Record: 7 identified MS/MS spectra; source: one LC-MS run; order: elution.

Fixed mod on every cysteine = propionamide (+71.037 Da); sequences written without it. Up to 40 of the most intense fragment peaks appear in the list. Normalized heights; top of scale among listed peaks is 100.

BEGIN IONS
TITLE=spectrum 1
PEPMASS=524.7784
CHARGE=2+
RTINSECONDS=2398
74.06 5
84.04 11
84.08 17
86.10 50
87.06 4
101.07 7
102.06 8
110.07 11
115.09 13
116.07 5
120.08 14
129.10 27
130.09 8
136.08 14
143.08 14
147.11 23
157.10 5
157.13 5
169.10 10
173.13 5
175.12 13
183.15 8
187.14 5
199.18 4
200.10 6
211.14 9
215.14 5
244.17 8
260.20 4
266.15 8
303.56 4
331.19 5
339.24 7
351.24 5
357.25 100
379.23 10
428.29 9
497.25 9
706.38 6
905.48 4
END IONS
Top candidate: AAAQDIFSPK at M+1, 99%
Monoisotopic mass: 1046.5397 Da
Explained intensity: 43%
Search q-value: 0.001
Protein match: Nitric oxide synthase 3 (NOS3, P29473)
Protein's organism: Bos taurus
Peak assignments:
84.04 imm Q-17
84.08 imm K-17
86.10 imm L/I
101.07 imm Q
115.09 a2
120.08 imm F
129.10 y1-18
130.09 y1-17
143.08 b2
147.11 y1
244.17 y2
331.19 y3
706.38 y6
905.48 y8

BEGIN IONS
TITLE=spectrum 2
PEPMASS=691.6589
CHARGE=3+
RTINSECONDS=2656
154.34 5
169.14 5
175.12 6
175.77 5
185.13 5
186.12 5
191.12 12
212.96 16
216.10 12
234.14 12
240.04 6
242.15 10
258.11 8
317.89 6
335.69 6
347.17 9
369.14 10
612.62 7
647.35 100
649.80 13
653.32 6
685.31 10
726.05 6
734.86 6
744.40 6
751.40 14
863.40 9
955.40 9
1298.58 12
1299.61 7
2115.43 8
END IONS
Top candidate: FAQEQVAPFVSKM[Oxidation]DEDSK at M+1, 90%
Monoisotopic mass: 2070.9568 Da
Explained intensity: 26%
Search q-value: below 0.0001
Protein match: Short/branched chain specific acyl-CoA dehydrogenase, mitochondrial (ACADSB, Q5EAD4)
Protein's organism: Bos taurus
Peak assignments:
191.12 a2
234.14 y2
347.17 b3
649.80 y11(2+)
685.31 y12(2+)
734.86 y13(2+)
863.40 y15(2+)
955.40 y8
1298.58 y11

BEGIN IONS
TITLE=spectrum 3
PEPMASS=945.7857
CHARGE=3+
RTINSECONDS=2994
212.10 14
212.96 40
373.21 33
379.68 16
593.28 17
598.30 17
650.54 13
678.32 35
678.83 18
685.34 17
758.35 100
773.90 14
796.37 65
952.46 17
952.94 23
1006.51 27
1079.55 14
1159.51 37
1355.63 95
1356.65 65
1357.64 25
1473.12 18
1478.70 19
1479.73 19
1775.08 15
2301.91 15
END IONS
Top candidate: CLHSVGQPLTGQGEPVSQWPCNPEK at M+2, 90%
Monoisotopic mass: 2832.3323 Da
Explained intensity: 60%
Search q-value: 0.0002
Protein match: Phosphoenolpyruvate carboxykinase [GTP], mitochondrial (PCK2, F1MDS3)
Protein's organism: Bos taurus
Peak assignments:
212.10 internal NP
373.21 y3
379.68 y6(2+)
593.28 b5-18
598.30 internal PVSQW
678.32 y11(2+)
758.35 y6
796.37 b7
1006.51 b9
1159.51 y9
1355.63 y11
1478.70 b14

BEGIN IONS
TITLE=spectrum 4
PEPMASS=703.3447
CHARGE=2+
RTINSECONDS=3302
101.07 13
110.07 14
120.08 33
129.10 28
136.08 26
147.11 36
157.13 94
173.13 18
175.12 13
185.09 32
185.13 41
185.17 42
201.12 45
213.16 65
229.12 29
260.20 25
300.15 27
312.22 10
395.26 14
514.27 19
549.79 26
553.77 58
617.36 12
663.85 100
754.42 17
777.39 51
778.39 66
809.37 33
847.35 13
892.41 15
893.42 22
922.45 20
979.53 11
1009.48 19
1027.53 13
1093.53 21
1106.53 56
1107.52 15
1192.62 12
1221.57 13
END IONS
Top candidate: AIDPSISW[Dioxidation]EDIK, 85%; something unlisted, 15%
Monoisotopic mass: 1404.6773 Da
Explained intensity: 37%
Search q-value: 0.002
Protein match: (S)-2-hydroxy-acid oxidase (HAO1, E1BC79)
Protein's organism: Bos taurus
Peak assignments:
129.10 y1-18
147.11 y1
157.13 a2
185.13 b2
260.20 y2
300.15 b3
553.77 y9(2+)
809.37 y6
922.45 y7
1009.48 y8
1106.53 y9
1221.57 y10

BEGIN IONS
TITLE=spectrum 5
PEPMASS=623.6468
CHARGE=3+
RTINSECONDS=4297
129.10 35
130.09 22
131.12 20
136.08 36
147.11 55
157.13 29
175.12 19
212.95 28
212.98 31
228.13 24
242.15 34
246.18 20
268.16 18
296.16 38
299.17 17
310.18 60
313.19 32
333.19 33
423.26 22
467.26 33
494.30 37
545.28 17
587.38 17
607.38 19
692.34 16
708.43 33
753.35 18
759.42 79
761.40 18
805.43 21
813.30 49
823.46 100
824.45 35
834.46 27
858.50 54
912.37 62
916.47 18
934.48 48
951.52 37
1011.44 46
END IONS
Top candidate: M[Oxidation]SINAEEVVVGDLVEVK plus a sodium ion in place of a proton (+21.982 Da), site not determined, 90%
Protein match: Sodium/potassium-transporting ATPase subunit alpha-1 (ATP1A1, Q08DA1)
Protein's organism: Bos taurus
Peak assignments:
129.10 y1-18
130.09 y1-17
147.11 y1
246.18 y2
299.17 internal INA
587.38 y5
759.42 y7
761.40 y14(2+)
813.30 b7
858.50 y8
912.37 b8
1011.44 b9

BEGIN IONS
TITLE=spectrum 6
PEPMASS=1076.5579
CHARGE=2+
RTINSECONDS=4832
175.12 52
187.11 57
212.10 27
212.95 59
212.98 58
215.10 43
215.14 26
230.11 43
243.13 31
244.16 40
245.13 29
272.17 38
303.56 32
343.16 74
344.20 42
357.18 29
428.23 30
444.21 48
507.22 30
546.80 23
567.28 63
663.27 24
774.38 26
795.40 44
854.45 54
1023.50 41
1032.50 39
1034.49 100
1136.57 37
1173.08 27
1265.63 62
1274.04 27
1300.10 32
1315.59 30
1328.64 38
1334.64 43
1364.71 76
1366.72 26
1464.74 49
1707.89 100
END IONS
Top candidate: DVQTPFVVELEVLDGHEPK at M+1, 99%
Monoisotopic mass: 2150.0895 Da
Explained intensity: 52%
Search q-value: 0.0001
Peak assignments:
187.11 a2
212.10 internal QT-18
215.10 b2
230.11 internal QT
243.13 internal EL
244.16 y2
245.13 internal PF
343.16 b3
344.20 internal PFV
444.21 b4
567.28 y5
795.40 y7
854.45 y15(2+)
1023.50 y9
1136.57 y10
1265.63 y11
1364.71 y12
1707.89 y15

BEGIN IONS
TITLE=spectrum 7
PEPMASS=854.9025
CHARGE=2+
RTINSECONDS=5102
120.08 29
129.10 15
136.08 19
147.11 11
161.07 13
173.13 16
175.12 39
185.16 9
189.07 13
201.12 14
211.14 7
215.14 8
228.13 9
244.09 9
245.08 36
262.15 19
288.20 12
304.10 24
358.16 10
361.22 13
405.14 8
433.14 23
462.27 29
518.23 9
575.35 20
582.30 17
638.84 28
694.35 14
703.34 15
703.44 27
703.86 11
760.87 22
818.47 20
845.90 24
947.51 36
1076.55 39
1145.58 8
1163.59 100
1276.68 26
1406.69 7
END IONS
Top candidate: GMDELSEEDKLTVSR, 99%
Monoisotopic mass: 1707.7985 Da
Explained intensity: 80%
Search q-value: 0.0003
Termini: one end was not made by the enzyme
Peak assignments:
161.07 a2
173.13 internal LS-28
175.12 y1
189.07 b2
201.12 internal LS
215.14 internal LT
245.08 internal DE
262.15 y2
304.10 b3
358.16 internal DEL
361.22 y3
405.14 a4
433.14 b4
462.27 y4
575.35 y5
582.30 y10(2+)
638.84 y11(2+)
694.35 y12-18(2+)
703.44 y6
760.87 y13(2+)
818.47 y7
845.90 parent-18(2+)
947.51 y8
1076.55 y9
1145.58 y10-18
1163.59 y10
1276.68 y11

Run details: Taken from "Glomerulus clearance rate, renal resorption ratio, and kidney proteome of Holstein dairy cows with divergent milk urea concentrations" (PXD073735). This one is from Bos taurus. Recorded for this sample: strain: German Holstein; material: kidney cortex and medulla; medium: total mixed ration, 15% crude protein. Digestion: trypsin. These spectra were measured on Q Exactive HF.